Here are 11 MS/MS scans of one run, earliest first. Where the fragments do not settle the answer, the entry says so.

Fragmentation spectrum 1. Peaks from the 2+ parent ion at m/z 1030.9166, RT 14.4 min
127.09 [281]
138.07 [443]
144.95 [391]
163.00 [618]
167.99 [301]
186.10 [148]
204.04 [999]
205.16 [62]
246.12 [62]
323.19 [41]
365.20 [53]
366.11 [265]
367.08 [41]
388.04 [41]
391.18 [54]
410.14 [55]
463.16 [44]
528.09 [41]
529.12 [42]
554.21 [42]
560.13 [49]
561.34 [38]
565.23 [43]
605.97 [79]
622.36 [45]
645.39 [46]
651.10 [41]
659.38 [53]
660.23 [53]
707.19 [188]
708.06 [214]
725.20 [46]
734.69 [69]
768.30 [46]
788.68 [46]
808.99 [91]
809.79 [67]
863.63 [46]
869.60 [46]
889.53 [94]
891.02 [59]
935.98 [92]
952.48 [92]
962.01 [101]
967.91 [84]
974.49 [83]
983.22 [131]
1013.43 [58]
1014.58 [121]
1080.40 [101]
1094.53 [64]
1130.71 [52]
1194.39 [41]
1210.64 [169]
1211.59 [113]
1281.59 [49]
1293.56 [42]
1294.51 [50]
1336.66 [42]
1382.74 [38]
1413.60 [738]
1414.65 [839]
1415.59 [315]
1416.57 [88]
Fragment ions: nothing assigned
Possible identities: not identified

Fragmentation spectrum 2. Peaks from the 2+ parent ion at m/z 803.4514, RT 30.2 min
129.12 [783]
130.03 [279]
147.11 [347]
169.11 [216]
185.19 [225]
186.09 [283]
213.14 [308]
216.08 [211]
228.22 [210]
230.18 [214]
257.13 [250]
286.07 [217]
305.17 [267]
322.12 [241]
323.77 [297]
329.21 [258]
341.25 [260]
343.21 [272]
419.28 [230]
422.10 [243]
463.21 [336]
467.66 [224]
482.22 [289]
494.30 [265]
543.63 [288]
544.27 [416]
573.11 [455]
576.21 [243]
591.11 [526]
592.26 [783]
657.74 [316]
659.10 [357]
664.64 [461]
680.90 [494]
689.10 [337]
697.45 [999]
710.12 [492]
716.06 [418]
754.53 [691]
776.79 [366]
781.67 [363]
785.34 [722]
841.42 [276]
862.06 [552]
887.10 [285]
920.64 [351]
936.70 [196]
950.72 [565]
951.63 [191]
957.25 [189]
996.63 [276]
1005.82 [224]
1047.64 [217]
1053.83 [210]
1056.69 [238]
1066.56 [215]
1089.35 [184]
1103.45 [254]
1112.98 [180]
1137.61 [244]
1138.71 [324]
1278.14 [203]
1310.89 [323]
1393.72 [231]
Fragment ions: nothing assigned
Possible identities: no peptide assigned

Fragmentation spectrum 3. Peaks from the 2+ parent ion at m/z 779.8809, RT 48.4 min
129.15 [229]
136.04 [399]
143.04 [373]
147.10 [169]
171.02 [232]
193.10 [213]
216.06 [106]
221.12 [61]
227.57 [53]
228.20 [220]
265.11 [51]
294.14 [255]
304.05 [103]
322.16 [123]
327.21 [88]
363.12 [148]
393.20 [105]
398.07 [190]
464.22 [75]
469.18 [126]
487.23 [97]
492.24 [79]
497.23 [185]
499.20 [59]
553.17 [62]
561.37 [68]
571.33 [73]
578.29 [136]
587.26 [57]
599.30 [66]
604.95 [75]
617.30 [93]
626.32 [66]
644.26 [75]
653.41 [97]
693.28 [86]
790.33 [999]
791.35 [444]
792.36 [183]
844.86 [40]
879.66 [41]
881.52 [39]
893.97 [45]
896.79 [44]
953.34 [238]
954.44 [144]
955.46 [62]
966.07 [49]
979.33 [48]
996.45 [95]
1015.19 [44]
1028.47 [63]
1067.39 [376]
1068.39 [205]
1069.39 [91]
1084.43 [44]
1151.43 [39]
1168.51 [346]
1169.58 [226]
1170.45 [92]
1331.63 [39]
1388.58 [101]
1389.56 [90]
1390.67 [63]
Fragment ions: nothing assigned
Possible identities: unknown

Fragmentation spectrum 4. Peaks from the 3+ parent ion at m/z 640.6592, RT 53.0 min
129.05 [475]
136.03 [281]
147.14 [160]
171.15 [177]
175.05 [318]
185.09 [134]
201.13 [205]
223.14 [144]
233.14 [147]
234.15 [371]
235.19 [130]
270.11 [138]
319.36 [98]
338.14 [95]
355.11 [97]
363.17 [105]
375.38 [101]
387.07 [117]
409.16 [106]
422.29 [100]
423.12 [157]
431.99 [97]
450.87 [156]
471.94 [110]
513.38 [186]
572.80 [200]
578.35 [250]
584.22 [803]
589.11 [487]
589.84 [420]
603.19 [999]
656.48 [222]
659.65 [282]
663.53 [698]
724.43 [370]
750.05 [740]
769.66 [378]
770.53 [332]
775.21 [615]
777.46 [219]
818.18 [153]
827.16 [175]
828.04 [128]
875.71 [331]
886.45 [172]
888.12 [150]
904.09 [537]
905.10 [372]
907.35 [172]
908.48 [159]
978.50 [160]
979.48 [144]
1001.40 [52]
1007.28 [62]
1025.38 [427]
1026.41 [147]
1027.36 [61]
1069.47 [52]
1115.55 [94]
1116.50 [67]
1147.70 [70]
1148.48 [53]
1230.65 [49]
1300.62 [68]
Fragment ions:
175.05: y1
589.11: y5
777.46: y7
185.09: b2
886.45: b8
750.05: b15-H2O 2+
Possible identities:
- ALEEKISDQAGTSSVPMR via the M+1 peak - 20%
- M(+15.99)SVFIVGIDPNGAAGKDGR - 10%
- anything else - 70%

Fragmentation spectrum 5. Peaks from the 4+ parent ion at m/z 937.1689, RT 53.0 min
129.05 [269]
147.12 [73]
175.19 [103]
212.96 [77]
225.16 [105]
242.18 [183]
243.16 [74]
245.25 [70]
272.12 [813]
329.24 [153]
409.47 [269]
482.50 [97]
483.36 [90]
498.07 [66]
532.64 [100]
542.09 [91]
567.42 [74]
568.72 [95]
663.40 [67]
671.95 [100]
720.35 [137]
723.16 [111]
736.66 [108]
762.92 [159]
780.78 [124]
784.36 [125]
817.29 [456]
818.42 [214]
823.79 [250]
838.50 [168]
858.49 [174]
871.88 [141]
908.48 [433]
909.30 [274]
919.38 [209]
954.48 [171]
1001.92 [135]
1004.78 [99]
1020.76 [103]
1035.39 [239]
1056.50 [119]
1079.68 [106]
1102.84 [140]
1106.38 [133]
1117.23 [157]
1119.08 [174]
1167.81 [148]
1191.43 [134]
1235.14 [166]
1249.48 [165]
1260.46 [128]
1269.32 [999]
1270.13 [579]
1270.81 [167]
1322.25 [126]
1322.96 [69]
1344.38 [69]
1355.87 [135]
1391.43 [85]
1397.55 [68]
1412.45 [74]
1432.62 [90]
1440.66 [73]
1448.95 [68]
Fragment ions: nothing assigned
Possible identities: no peptide assigned

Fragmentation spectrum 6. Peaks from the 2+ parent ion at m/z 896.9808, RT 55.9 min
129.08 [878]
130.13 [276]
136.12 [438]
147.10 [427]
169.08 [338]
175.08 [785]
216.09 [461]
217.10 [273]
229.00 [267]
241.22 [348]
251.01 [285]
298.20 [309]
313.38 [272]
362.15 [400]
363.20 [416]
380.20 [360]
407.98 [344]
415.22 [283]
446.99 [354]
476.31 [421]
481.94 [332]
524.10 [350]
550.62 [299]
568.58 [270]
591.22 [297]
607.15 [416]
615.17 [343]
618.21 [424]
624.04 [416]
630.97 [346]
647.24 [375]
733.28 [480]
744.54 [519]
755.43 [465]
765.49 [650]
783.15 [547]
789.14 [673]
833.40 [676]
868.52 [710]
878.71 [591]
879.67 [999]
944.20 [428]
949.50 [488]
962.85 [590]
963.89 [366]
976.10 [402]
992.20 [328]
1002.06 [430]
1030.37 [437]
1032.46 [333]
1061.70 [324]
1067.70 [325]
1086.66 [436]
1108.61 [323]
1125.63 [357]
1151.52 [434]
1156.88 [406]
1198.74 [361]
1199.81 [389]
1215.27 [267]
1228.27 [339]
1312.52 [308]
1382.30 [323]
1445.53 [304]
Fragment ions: nothing assigned
Possible identities: unidentified

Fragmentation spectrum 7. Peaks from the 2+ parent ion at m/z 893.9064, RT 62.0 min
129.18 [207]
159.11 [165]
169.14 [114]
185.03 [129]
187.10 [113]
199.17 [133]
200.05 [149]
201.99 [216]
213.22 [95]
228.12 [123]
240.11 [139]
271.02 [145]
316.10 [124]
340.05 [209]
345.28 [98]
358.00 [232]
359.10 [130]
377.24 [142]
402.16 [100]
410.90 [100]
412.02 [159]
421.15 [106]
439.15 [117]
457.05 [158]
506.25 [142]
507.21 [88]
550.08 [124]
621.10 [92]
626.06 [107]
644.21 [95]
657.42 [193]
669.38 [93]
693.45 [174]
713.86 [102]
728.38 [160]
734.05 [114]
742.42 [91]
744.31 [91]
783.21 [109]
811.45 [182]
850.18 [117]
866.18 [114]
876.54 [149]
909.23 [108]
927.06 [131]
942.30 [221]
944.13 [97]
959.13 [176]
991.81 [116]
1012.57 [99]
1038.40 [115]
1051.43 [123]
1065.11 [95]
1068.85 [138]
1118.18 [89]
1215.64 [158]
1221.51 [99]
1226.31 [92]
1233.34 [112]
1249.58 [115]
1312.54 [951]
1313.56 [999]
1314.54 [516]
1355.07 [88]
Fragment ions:
506.25: y4
669.38: y5
942.30: y8
1215.64: y10
1312.54: y11
201.99: b2
185.03: b2-NH3
271.02: b3-H2O
358.00: b4-H2O
159.11: immonium W
Possible identities:
- NSSSVPSWSGEYPFSR - 90%
Modified residues: none; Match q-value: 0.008; Residues the ladder does not order: N1-S2, S3-V5, S7-W8, S9-E11, P13-R16

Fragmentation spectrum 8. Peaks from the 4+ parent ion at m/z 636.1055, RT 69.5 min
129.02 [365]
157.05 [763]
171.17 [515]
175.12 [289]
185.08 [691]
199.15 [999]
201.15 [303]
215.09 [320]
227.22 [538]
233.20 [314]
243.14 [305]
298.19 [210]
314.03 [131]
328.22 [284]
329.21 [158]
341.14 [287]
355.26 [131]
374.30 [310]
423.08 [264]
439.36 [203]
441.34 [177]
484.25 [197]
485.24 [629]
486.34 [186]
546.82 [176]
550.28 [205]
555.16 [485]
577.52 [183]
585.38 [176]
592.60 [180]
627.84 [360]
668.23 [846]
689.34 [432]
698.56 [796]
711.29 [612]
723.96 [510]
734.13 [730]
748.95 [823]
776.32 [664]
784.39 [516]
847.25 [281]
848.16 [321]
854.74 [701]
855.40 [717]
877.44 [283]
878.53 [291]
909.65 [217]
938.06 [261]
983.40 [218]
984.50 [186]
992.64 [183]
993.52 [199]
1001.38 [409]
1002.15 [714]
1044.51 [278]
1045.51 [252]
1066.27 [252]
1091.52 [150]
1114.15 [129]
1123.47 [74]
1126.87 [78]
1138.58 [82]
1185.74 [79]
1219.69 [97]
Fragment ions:
550.28: y4
877.44: y7
439.36: y7 2+
1091.52: y9
1219.69: y10
909.65: y15 2+
1001.38: y17 2+
668.23: y17 3+
1066.27: y18 2+
711.29: y18 3+
748.95: y19 3+
185.08: b2
298.19: b3
776.32: b14 2+
129.02: y1-H2O
938.06: b17-H2O 2+
157.05: a2
992.64: y17-H2O 2+ or b9-NH3
Possible identities:
- ALIIEPSRELAEQTLNNVKQFK - 90%
Modified residues: none; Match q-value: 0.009; Protein: ATP-dependent RNA helicase DDX1 (ddx1, A2VD92); Residues the ladder does not order: A1-L2, P6-S7, R8-E12, N16-V18, K19-K22

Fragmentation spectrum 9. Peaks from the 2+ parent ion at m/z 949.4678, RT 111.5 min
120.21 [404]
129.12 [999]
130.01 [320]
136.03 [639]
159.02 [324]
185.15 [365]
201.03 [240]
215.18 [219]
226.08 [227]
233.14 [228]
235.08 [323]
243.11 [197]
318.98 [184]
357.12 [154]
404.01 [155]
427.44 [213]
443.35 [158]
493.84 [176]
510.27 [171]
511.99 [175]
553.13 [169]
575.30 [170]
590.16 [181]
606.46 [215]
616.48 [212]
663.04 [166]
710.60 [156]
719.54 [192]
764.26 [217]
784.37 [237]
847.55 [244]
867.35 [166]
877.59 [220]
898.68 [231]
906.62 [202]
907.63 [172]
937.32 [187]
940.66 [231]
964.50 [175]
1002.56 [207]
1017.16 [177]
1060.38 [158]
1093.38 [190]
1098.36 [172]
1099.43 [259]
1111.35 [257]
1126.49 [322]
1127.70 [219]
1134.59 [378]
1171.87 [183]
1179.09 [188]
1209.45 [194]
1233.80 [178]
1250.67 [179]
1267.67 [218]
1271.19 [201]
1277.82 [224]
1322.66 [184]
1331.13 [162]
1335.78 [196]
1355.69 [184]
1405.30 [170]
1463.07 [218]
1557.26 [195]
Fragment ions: nothing assigned
Possible identities: no peptide assigned

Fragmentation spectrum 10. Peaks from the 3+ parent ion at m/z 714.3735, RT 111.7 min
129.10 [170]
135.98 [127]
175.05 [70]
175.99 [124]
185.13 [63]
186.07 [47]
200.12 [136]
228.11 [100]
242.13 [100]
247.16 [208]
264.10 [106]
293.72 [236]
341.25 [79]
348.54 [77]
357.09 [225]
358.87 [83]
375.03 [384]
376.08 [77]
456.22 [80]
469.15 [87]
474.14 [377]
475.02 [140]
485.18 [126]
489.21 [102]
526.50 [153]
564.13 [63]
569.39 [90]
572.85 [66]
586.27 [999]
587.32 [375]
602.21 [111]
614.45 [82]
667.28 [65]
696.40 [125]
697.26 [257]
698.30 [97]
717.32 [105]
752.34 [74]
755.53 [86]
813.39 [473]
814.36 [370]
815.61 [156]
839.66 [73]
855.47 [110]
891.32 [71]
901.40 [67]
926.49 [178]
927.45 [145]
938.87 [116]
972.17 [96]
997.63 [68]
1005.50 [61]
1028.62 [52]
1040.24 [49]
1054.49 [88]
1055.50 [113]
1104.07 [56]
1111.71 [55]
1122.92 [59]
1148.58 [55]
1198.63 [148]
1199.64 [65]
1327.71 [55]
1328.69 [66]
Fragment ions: nothing assigned
Possible identities: unidentified

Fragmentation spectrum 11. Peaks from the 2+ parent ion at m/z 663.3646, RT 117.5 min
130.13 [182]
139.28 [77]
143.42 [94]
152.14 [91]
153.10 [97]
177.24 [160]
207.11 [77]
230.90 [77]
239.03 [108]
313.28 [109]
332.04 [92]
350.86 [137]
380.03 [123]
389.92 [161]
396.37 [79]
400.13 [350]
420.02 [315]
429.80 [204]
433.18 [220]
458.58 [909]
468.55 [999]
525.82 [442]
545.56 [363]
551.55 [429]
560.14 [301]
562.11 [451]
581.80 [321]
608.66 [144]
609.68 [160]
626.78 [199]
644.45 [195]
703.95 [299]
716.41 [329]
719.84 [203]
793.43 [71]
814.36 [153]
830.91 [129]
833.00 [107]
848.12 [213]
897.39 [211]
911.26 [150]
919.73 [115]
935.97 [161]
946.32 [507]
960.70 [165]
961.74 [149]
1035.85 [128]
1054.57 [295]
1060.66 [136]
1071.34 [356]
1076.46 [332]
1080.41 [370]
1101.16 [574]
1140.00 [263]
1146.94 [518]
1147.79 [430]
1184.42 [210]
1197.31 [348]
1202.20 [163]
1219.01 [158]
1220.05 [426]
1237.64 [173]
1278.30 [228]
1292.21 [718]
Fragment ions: nothing assigned
Possible identities: unknown

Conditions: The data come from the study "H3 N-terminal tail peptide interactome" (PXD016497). Biological source: Xenopus laevis. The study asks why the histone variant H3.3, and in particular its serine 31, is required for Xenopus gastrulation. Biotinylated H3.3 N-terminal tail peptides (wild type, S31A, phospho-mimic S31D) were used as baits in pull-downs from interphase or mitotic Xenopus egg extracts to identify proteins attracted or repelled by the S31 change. Streptavidin beads carrying biotinylated H3.3 tail peptides incubated with interphase or mitotic egg extracts, washed, on-bead trypsin/LysC digestion, C18 StageTip desalting; RSLCnano nanoLC coupled to an Orbitrap Fusion Tribrid; Sequest HF search (Proteome Discoverer). Experimental condition: material: egg extract; extract: biotinylated H3.3 N-terminal tail peptide pull-down, streptavidin beads. The sample was digested using trypsin. MS2 fragmentation method: HCD. Fragment masses are of low resolution, good to about 0.5 m/z.